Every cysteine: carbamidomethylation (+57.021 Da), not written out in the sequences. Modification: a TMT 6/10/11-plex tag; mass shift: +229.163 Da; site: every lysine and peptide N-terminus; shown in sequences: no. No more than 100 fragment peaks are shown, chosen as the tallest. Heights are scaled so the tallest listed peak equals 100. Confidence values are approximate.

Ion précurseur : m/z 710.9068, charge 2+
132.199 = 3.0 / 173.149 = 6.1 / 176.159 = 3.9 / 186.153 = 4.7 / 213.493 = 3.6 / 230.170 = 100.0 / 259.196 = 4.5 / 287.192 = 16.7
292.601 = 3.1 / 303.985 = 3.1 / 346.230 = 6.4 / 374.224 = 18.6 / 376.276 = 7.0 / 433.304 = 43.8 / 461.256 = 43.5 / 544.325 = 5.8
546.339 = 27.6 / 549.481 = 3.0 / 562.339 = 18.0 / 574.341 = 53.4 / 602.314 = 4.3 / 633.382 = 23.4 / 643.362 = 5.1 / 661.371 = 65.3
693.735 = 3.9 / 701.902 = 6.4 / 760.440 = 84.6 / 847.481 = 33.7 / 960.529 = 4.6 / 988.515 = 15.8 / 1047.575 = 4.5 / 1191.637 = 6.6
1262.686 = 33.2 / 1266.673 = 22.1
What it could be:
1. GSSLSPTEGK (prob. 0.99)
Modifications: only the fixed ones
Monoisotopic mass: 1419.7975 Da
Mass error: +1.1 ppm
Share of listed intensity explained: 74%
Bond coverage: 8 of 9
Protein: High affinity nerve growth factor receptor (NTRK1, P04629)
Location: 473-482
Species: Homo sapiens
Peptide ends: one end was not made by the enzyme
Order taken from the database: P6-T7
Ions assigned: {"tag ion": 230.17, "y5": 760.44, "b5": 661.37, "b4": 574.34, "b3": 461.26, "y6": 847.48, "a5": 633.38, "b2": 374.22, "y3": 562.34, "b1": 287.19, "b8": 988.52, "y1": 376.28, "a2": 346.23, "precursor-H2O²⁺": 701.90, "y3-H2O": 544.33, "b5-H2O": 643.36, "a1": 259.20}

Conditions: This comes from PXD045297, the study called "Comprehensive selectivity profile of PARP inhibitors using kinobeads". The sample comes from Homo sapiens. Conditions of this sample: material: lysate mix of HEK293, K-562, HepG2 cells and placenta; method: kinobeads pull-down, TMT labelled. The proteins had been digested by trypsin.